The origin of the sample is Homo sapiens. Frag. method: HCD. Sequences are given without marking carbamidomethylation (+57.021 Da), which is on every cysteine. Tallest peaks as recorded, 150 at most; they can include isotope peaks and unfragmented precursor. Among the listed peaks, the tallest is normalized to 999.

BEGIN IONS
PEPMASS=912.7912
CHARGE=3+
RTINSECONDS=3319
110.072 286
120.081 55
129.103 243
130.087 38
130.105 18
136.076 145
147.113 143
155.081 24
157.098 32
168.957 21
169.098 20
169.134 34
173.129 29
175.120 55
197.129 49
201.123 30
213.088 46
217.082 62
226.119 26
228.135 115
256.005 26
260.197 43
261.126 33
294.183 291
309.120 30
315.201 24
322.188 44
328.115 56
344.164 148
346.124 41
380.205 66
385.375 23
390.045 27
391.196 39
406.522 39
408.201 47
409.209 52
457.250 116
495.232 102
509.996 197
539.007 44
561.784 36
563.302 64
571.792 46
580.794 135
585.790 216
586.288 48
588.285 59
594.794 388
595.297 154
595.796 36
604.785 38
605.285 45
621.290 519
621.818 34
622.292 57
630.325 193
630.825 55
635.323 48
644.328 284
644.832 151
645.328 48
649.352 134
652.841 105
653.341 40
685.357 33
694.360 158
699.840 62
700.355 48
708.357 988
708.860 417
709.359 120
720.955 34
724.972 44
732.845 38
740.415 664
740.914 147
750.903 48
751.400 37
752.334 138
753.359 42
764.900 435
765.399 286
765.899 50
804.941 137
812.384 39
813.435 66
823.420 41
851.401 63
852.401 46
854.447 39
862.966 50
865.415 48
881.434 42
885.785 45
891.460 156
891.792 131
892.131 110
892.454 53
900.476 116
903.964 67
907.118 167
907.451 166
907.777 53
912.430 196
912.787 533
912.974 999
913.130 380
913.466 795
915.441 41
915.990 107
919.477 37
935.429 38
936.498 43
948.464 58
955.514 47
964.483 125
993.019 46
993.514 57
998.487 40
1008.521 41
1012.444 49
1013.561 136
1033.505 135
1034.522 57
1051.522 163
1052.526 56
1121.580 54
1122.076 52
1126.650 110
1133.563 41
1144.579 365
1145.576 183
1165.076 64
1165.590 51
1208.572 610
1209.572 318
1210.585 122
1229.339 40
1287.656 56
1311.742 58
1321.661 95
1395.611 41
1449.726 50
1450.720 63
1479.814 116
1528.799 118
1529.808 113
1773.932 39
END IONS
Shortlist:
- GVNHSINELSHVQIPVM[Oxidation]LMPDDFK (high)
Modified residues: oxidation on M17; Formula: C120H190N32O37S2; Precursor mass error: +3.9 ppm; Protein: Phosphatidylinositol 5-phosphate 4-kinase type-2 alpha (PIP4K2A, P48426); Residues: 44-67; Taxon: Homo sapiens; Neutral mass: 2735.352 Da
Assignments: [(147.11, "y1"), (294.18, "y2"), (409.21, "y3"), (621.29, "y5"), (752.33, "y6"), (865.42, "y7"), (1012.44, "y8"), (1208.57, "y10"), (604.79, "y10^2"), (1321.66, "y11"), (1449.73, "y12"), (1121.58, "y19^2"), (1165.08, "y20^2"), (157.10, "b2"), (408.20, "b4"), (495.23, "b5"), (851.40, "b8"), (964.48, "b9"), (1051.52, "b10"), (594.79, "b11^2"), (1287.66, "b12"), (644.33, "b12^2"), (708.36, "b13^2"), (1528.80, "b14"), (764.90, "b14^2"), (813.44, "b15^2"), (862.97, "b16^2"), (993.02, "b18^2"), (130.09, "y1-NH3"), (391.20, "y3-H2O"), (1144.58, "y10-CH4SO"), (1033.51, "b10-H2O"), (585.79, "b11-H2O^2"), (635.32, "b12-H2O^2"), (699.84, "b13-NH3^2"), (854.45, "b16-NH3^2"), (129.10, "a2"), (380.21, "a4"), (936.50, "a9"), (891.46, "parent-CH4SO^3"), (907.12, "parent-NH3^3"), (912.79, "parent^3"), (169.13, "int. PV-CO"), (173.13, "int. SI-CO"), (197.13, "int. PV"), (201.12, "int. SI"), (213.09, "int. PD"), (228.14, "int. IN"), (261.13, "int. M[Oxidation]L"), (328.12, "int. PDD"), (344.16, "int. PVM[Oxidation]"), (457.25, "int. IPVM[Oxidation]"), (110.07, "immonium H"), (120.08, "immonium F"), (130.11, "a2+i"), (586.29, "b11-H2O^2+i"), (595.30, "b11^2+i"), (595.80, "b11^2+2i"), (605.29, "y10^2+i"), (622.29, "y5+i"), (644.83, "b12^2+i"), (645.33, "b12^2+2i"), (708.86, "b13^2+i"), (709.36, "b13^2+2i"), (765.40, "b14^2+i"), (765.90, "b14^2+2i"), (852.40, "b8+i"), (891.79, "parent-CH4SO^3+i"), (892.13, "parent-CH4SO^3+2i"), (907.45, "parent-NH3^3+i"), (993.51, "b18^2+i"), (1052.53, "b10+i"), (1122.08, "y19^2+i"), (1145.58, "y10-CH4SO+i"), (1209.57, "y10+i"), (1210.59, "y10+2i"), (1450.72, "y12+i"), (1529.81, "b14+i")]
Probably mixed in: SEEPAGQILSHLSSELK, 2+, precursor 912.98. Ions: b2 217.08, y2 260.20, b3 346.12, y5 563.30, b8 812.38, y8 900.48, y9 1013.56, y10 1126.65, y14 1479.81